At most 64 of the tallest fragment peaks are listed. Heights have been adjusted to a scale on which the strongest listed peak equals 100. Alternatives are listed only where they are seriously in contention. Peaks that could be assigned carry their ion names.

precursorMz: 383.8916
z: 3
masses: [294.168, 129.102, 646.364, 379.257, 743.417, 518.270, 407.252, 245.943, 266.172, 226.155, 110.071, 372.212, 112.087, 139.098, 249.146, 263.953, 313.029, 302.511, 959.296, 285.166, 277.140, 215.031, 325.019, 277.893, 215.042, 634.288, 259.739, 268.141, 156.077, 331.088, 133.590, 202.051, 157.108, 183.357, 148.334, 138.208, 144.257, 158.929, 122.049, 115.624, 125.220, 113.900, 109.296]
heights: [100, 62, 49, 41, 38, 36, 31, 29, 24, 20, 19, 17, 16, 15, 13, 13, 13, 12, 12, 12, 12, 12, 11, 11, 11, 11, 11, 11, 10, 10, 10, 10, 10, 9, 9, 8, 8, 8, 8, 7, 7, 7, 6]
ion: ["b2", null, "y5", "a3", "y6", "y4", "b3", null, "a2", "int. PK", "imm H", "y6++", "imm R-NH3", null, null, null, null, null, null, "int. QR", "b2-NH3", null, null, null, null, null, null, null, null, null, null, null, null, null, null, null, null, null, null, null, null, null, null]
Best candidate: RHLPKQRQS (confident)
PTMs: none
Chemical formula: C48H84N20O13
Mass error: +0.3 ppm
Explained intensity: 52%
Backbone bonds with an ion: 4 of 8
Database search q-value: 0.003
Protein match: ATP-dependent RNA helicase (B0511.6, O61815)
Residues: 241-249
Measured neutral mass: 1148.653 Da
Peptide ends: one end was not made by the enzyme

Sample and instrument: Organism of origin: Caenorhabditis elegans. Sample conditions: strain: syp-4::ha(ie29); gfp::cosa-1(meIs8); genotype: HA-tagged SYP-4, GFP-tagged COSA-1; material: meiotic nuclei from germline; time: young adult (48 hours after L1); medium: peptone-enriched nematode growth medium with E. coli OP50; treatment: bait: anti-HA antibody (SYP-4::HA); extract: anti-HA immunoprecipitation, in-gel digestion. Cleavage enzyme: chymotrypsin.